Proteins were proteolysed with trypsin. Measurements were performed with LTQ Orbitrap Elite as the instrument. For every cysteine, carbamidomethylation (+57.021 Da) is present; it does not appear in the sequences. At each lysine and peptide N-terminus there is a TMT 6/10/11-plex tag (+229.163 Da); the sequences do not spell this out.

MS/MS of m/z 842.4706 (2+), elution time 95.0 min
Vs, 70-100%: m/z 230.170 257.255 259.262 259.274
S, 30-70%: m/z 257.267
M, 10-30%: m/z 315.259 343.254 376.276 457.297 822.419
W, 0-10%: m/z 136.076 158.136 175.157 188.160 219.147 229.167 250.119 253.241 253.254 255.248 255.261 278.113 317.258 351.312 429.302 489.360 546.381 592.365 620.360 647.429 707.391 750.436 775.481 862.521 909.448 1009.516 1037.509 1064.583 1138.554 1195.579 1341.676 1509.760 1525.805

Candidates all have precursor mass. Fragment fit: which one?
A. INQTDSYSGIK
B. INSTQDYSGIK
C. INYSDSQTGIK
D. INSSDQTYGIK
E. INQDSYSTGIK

Answer: C

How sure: firm
Matched peaks: immonium Y (136.076) | tag ion (230.170) | a1 (315.259) | b1 (343.254) | y1 (376.276) | a2 (429.302) | b2 (457.297) | y2 (489.360) | y3 (546.381) | a3 (592.365) | b3 (620.360) | y4 (647.429) | b4 (707.391) | y5 (775.481) | b5 (822.419) | y6 (862.521) | b6 (909.448) | a7 (1009.516) | b7 (1037.509) | y8 (1064.583) | b8 (1138.554) | b9 (1195.579) | y10 (1341.676)